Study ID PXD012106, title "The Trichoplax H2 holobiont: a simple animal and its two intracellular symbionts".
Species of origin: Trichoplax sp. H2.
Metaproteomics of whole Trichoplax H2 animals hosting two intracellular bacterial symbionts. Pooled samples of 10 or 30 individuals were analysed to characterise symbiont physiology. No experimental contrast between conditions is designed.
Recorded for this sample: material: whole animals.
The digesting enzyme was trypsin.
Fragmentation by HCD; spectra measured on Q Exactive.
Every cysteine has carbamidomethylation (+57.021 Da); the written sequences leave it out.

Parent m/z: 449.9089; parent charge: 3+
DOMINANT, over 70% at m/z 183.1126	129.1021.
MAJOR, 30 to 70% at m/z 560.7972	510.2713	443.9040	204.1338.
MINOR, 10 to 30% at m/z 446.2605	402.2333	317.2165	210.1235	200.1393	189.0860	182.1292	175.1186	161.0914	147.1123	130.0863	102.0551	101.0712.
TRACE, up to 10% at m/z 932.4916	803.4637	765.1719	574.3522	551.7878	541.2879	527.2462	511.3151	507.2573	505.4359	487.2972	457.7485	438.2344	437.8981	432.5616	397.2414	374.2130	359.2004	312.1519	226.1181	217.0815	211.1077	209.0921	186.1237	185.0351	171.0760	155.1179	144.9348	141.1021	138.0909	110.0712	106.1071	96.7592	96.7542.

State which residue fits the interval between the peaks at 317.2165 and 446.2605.
That is a gap of 129.0440, so it matches glutamate (E) (residue mass 129.0426).

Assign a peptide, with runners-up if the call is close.
QVTSETQKEIGK
ID confidence: very high

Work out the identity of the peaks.
101.07 a1
102.06 imm E
129.10 y1-H2O
130.09 y1-NH3
147.11 y1
161.09 TS-CO internal
171.08 TS-H2O internal
186.12 y2-H2O
189.09 TS internal
200.14 a2
204.13 y2
210.12 b2-H2O
211.11 b2-NH3
217.08 SE internal
312.15 b3-NH3
317.22 y3
402.23 y7^2
443.90 precursor-H2O^3
446.26 y4
457.75 y8-H2O^2
510.27 y9^2
527.25 b5-H2O
551.79 y10-H2O^2
560.80 y10^2
574.35 y5
803.46 y7
932.49 y8

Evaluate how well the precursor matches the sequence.
m/z calculated: 449.9087. Resulting error: +0.5 ppm.

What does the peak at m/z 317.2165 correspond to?
The peak at m/z 317.2165 is the ion y3, which here means the last 3 residues (IGK), charge 1+.

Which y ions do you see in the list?
y1, y2, y3, y4, y5, y7, y8, y9 and y10.

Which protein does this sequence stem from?
5'-nucleotidase (TRIADDRAFT_57018, B3RX71, Trichoplax adhaerens), residues 332 to 343.